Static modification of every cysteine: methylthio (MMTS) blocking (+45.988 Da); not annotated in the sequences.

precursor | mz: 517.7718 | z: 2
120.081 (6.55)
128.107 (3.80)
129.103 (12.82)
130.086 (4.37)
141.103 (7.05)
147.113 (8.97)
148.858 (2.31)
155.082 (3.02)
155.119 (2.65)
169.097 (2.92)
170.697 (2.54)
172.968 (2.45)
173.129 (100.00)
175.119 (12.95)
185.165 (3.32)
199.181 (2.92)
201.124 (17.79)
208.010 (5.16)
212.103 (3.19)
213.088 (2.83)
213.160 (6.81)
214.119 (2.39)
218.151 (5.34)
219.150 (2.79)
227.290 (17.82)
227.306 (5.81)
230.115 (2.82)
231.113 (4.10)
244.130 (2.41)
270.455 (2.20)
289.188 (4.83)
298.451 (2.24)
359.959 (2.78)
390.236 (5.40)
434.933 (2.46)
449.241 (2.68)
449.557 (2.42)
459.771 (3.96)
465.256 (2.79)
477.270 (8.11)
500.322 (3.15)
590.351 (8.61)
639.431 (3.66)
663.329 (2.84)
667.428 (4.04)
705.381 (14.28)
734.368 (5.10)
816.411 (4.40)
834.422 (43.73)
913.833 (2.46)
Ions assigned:
y1 +K	147.113
y2 +A	218.151
y3 +A	289.188
y4 +T	390.236
y5 +S	477.270
y6 +L	590.351
y7 +D	705.381
y8 +E	834.422
b2 +SI	201.124
y1-H2O	129.103
y1-NH3	130.086
y8-H2O	816.411
y9-H2O++	465.256
a2	173.129
int TAA	244.130
Best hit: SIEDLSTAAK, 0.99
Modified residues: none
Calculated monoisotopic mass: 1033.5292 Da
Error: -0.1 ppm
Matched intensity: 63%
Backbone bonds with an ion: 8 of 9
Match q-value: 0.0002

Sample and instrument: Sample source (organism): Arabidopsis thaliana. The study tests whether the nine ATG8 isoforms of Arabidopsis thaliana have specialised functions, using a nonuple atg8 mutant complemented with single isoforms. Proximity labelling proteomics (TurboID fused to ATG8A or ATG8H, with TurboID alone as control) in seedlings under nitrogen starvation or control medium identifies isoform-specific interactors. Conditions of this sample: strain: Col-0; material: seedlings, 7-day-old; extract: streptavidin pull-down of biotinylated proteins, on-bead trypsin digest. Proteins were digested with trypsin. The spectra come from Orbitrap Exploris 480, and fragmentation was by HCD.